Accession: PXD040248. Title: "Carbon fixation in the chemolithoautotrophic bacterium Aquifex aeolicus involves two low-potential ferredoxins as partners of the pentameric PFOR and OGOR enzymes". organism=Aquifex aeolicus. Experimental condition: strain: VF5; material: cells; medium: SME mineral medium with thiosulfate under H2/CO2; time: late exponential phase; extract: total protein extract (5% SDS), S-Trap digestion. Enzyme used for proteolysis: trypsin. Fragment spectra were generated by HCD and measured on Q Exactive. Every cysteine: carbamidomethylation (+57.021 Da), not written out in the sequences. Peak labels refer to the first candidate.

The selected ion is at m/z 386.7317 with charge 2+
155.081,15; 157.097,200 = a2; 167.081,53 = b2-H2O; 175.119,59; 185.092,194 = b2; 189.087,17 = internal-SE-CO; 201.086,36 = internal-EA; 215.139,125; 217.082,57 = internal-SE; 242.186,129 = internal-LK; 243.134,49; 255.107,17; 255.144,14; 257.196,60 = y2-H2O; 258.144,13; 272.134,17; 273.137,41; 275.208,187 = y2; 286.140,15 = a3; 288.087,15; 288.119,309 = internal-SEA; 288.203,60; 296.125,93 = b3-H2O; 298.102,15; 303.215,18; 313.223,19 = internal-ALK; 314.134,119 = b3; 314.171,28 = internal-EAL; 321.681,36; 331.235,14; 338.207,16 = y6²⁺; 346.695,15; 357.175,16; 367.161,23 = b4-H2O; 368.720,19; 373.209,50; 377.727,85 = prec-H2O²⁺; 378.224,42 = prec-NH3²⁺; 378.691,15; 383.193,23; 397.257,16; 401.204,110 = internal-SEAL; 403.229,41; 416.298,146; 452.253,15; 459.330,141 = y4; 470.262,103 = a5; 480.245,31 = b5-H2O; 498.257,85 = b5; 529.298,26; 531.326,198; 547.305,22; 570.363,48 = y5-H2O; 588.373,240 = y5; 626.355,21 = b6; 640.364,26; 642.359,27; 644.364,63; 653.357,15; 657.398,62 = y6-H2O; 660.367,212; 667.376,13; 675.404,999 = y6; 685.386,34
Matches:
#1 PSEALKK (95%)
Mods: none; Molecular formula: C34H61N9O11; Precursor error: -0.3 ppm; Matched intensity: 70%; Backbone bonds with an ion: 5 of 6; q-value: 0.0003; Protein match: Superoxide dismutase [Fe] (sodB, O67470); Location: 97-103; Order taken from the database: A4-L5